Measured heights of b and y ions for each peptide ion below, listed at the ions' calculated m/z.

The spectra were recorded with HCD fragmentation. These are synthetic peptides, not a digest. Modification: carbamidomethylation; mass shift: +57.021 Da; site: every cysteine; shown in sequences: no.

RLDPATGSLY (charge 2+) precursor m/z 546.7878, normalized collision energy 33
182.081 = 66 [y1], 270.192 = 2 [b2], 277.158 = 3 [b5++], 295.165 = 21 [y2], 327.682 = 11 [b6++],
382.197 = 6 [y3], 385.219 = 58 [b3], 399.709 = 5 [b8++], 482.272 = 6 [b4], 553.309 = 45 [b5],
654.357 = 14 [b6], 708.356 = 1 [y7], 711.378 = 28 [b7], 798.410 = 100 [b8], 911.495 = 51 [b9]

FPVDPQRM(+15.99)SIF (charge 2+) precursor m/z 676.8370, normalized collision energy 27
166.086 = 13 [y1], 245.128 = 40 [b2], 279.170 = 7 [y2], 344.197 = 18 [b3], 447.729 = 10 [y7++],
459.224 = 70 [b4], 494.239 = 7 [b8++], 537.755 = 35 [b9++], 594.298 = 55 [b10++], 603.303 = 80 [y10++],
669.339 = 7 [y5], 684.335 = 3 [b6], 797.397 = 3 [y6], 840.436 = 5 [b7], 894.450 = 100 [y7],
987.472 = 3 [b8], 1009.477 = 47 [y8], 1074.504 = 8 [b9], 1108.546 = 33 [y9], 1187.588 = 5 [b10],
1205.598 = 7 [y10]

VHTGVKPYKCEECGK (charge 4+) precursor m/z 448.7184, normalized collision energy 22
147.113 = 2 [y1], 237.135 = 28 [b2], 311.687 = 3 [b6++], 338.182 = 5 [b3], 364.165 = 6 [y3],
390.835 = 40 [y9+++], 391.644 = 5 [y6++], 395.204 = 7 [b4], 433.534 = 4 [y10+++], 455.691 = 2 [y7++],
476.903 = 2 [b12+++], 485.564 = 8 [y12+++], 493.208 = 4 [y4], 494.272 = 26 [b5], 505.793 = 2 [b9++],
519.246 = 100 [y13+++], 537.223 = 6 [y8++], 549.254 = 8 [b14+++], 564.933 = 58 [y14+++], 585.750 = 91 [y9++],
622.250 = 4 [y5], 622.367 = 5 [b6], 649.797 = 3 [y10++], 699.331 = 2 [y11++], 727.842 = 2 [y12++],
782.281 = 4 [y6], 910.376 = 2 [y7]

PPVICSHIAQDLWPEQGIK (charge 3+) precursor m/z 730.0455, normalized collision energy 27
147.113 = 17 [y1], 317.218 = 4 [y3], 396.197 = 39 [b7++], 429.229 = 4 [y7++], 445.277 = 4 [y4],
452.739 = 30 [b8++], 488.258 = 26 [b9++], 552.287 = 26 [b10++], 609.800 = 100 [b11++], 666.342 = 61 [b12++],
671.372 = 87 [y6], 759.382 = 22 [b13++], 791.387 = 26 [b7], 857.452 = 43 [y7], 891.436 = 4 [y15++],
904.471 = 4 [b8], 970.536 = 17 [y8], 1046.038 = 30 [y18++], 1085.563 = 22 [y9], 1213.621 = 17 [y10],
1284.658 = 26 [y11]

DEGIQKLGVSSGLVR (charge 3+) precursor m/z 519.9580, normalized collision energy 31
175.119 = 11 [y1], 245.077 = 54 [b2], 266.166 = 3 [y5++], 274.187 = 6 [y2], 302.098 = 43 [b3],
309.682 = 3 [y6++], 387.271 = 6 [y3], 415.182 = 7 [b4], 444.293 = 40 [y4], 508.317 = 22 [y10++],
531.325 = 46 [y5], 543.241 = 5 [b5], 572.346 = 17 [y11++], 618.357 = 100 [y6], 628.888 = 4 [y12++],
657.399 = 66 [y13++], 671.336 = 3 [b6], 717.425 = 14 [y7], 774.447 = 76 [y8], 784.420 = 4 [b7],
841.441 = 23 [b8], 887.531 = 45 [y9], 940.510 = 4 [b9], 1015.626 = 10 [y10], 1143.684 = 2 [y11]

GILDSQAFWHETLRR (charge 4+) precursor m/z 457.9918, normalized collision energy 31
171.113 = 26 [b2], 175.119 = 15 [y1], 273.180 = 2 [y4++], 284.197 = 2 [b3], 333.182 = 2 [y7+++],
337.701 = 3 [y5++], 382.205 = 1 [y8+++], 405.884 = 1 [y9+++], 406.230 = 16 [y6++], 477.581 = 5 [y11+++],
499.270 = 31 [y7++], 515.923 = 4 [y12+++], 545.352 = 4 [y4], 553.618 = 1 [y13+++], 572.804 = 49 [y8++],
608.323 = 99 [y9++], 672.352 = 28 [y10++], 674.394 = 2 [y5], 715.868 = 100 [y11++], 773.381 = 75 [y12++],
811.453 = 2 [y6]

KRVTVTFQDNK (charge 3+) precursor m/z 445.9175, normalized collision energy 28
147.113 = 19 [y1], 243.163 = 8 [b4++], 252.624 = 3 [y4++], 261.156 = 100 [y2], 285.203 = 4 [b2],
292.698 = 27 [b5++], 326.158 = 31 [y5++], 343.221 = 21 [b6++], 376.183 = 47 [y3], 376.682 = 23 [y6++],
384.272 = 7 [b3], 416.756 = 17 [b7++], 426.217 = 1 [y7++], 480.785 = 9 [b8++], 485.319 = 22 [b4],
504.241 = 72 [y4], 538.298 = 42 [b9++], 584.388 = 41 [b5], 595.320 = 4 [b10++], 604.325 = 7 [y10++],
651.310 = 88 [y5], 685.436 = 21 [b6], 752.357 = 59 [y6], 832.504 = 7 [b7], 851.426 = 3 [y7]

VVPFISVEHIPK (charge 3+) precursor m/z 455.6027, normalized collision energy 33
147.113 = 23 [y1], 199.144 = 46 [b2], 244.166 = 100 [y2], 247.658 = 9 [y4++], 312.179 = 1 [y5++],
357.250 = 11 [y3], 361.713 = 3 [y6++], 405.229 = 12 [y7++], 461.771 = 17 [y8++], 494.309 = 10 [y4],
535.306 = 13 [y9++], 583.832 = 15 [y10++], 623.351 = 13 [y5], 633.366 = 1 [y11++], 722.420 = 11 [y6],
809.452 = 54 [y7], 922.536 = 27 [y8], 1069.604 = 11 [y9]

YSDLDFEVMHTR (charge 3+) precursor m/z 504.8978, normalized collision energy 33
175.119 = 23 [y1], 207.116 = 100 [y3++], 251.103 = 15 [b2], 272.637 = 3 [y4++], 276.167 = 18 [y2],
322.171 = 3 [y5++], 366.130 = 10 [b3], 386.692 = 4 [y6++], 413.226 = 33 [y3], 460.226 = 22 [y7++],
517.740 = 20 [y8++], 544.266 = 52 [y4], 574.282 = 14 [y9++], 594.241 = 3 [b5], 631.795 = 11 [y10++],
643.334 = 53 [y5], 675.311 = 19 [y11++], 772.377 = 39 [y6], 919.445 = 32 [y7], 1034.472 = 35 [y8],
1147.556 = 3 [y9]

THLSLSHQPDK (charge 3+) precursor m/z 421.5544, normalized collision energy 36
147.113 = 57 [y1], 239.114 = 100 [b2], 244.129 = 8 [y4++], 262.140 = 30 [y2], 312.659 = 8 [y5++],
320.177 = 4 [b6++], 352.198 = 33 [b3], 356.175 = 4 [y6++], 359.193 = 44 [y3], 388.706 = 2 [b7++],
412.717 = 4 [y7++], 439.230 = 15 [b4], 456.233 = 3 [y8++], 487.251 = 4 [y4], 624.310 = 10 [y5],
639.346 = 8 [b6], 711.342 = 15 [y6], 824.426 = 8 [y7], 911.458 = 10 [y8]